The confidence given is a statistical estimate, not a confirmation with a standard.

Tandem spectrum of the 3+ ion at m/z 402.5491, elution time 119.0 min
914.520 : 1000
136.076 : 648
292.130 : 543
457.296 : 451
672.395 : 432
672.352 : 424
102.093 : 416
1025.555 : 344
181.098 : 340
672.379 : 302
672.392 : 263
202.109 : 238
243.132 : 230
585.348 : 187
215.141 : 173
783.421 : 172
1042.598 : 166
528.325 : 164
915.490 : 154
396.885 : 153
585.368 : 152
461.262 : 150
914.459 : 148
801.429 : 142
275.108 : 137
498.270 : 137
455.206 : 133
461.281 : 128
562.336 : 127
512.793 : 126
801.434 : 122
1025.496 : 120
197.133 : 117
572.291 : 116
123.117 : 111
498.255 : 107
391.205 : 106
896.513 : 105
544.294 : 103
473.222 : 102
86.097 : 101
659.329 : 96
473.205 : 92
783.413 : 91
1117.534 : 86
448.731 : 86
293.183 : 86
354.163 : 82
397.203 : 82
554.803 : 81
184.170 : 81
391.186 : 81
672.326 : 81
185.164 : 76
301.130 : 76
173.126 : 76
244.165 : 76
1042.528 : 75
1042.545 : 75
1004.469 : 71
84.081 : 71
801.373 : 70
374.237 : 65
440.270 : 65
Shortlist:
- YQLESGAGRPK (confidence 99%)
Formula: C52H84N16O17
Theoretical neutral mass: 1204.6200 Da
Precursor error: +4.5 ppm
Cleavages seen: 8 of 10
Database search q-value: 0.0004
Precursor neutral mass: 1204.625 Da
Residues whose order the peaks leave open: G8-R9, P10-K11
Ions assigned: 914.520: y9, 136.076: imm Y, 292.130: b2, 457.296: y4, 1025.555: y10-NH3, 672.379: y7, 243.132: LE internal, 585.348: y6, 215.141: LE-CO internal, 528.325: y5, 396.885: parent-NH3+++, 801.429: y8, 275.108: b2-NH3, 512.793: y10-H2O++, 896.513: y9-H2O, 473.222: b9-NH3++, 86.097: imm L/I, 783.413: y8-H2O, 293.183: y6++, 244.165: y2, 1042.528: b10-NH3, 1042.545: y10, 84.081: imm K-NH3, 440.270: y4-NH3

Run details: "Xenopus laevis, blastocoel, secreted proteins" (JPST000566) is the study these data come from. Organism: Xenopus laevis. Proteome analysis of blastocoel fluid from Xenopus laevis embryos to identify secreted proteins, using sensitive nanoLC-MS/MS with miniaturized spray columns. Digested with trypsin.